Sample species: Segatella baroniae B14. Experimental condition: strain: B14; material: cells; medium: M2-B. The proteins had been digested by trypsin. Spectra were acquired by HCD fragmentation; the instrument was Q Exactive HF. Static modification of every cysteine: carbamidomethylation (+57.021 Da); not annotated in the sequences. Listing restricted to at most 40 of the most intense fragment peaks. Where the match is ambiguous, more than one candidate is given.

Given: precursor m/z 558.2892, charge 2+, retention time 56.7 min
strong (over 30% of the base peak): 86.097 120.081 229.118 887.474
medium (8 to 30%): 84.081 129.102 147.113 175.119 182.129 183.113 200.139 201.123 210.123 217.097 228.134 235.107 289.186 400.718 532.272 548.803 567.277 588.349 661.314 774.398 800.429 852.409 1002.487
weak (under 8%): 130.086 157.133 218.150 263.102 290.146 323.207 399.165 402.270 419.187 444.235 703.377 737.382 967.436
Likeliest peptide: IDSPDWIAAK - 0.99
Modified residues: none | Formula: C51H78N12O16 | Precursor error: -1.8 ppm | Matched intensity: 48% | Bonds covered: 9 of 9 | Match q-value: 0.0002 | Protein: Putative lipoprotein (PBR_0342, D8DXZ3) | Protein positions: 32-41 | Order not fixed by the main ion series: none
Fragment matches:
K-NH3 immonium 84.081
L/I immonium 86.097
y1-H2O 129.102
y1-NH3 130.086
y1 147.113
y2-H2O 200.139
a2 201.123
y2 218.150
b2 229.118
y3 289.186
internal PDW 399.165
y7++ 400.718
y4 402.270
y8++ 444.235
y5 588.349
y6 703.377
y7 800.429
y9 1002.487
Probable second peptide in the scan: QVILEIEDR (2+), giving y1 175.119, b2 228.134, y2 290.146, y3 419.187, y4 532.272, y5 661.314, y6 774.398